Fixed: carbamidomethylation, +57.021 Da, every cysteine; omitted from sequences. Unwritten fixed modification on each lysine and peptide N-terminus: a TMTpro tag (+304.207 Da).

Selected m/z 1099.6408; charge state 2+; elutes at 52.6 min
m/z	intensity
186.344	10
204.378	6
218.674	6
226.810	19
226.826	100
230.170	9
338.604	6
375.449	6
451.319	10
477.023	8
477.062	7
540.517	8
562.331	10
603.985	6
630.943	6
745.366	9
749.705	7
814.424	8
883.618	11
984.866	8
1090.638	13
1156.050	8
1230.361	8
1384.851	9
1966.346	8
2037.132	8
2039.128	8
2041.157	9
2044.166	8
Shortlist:
1. AWHDASETIKK 90%
PTMs: only the fixed ones
Molecular formula: C81[13C]21H163N19[15N]6O27
Calculated monoisotopic mass: 2197.2677 Da
Error: -0.3 ppm
Share of listed intensity explained: 18%
Organism: Bdellovibrio bacteriovorus
Order not fixed by the main ion series: A1-W2, H3-D4, A5-I9
Matched peaks:
451.32: y1
562.33: b2
814.42: b4
883.62: y2
1090.64: precursor-H2O++
1384.85: y7

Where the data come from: The sample originates from Bdellovibrio bacteriovorus HD100. Conditions of this sample: strain: HD100 and K-12 MG1655; material: cell pellet; genotype: wild type; medium: Ca/HEPES buffer. Proteolysis: trypsin. The data come from Orbitrap Fusion Lumos.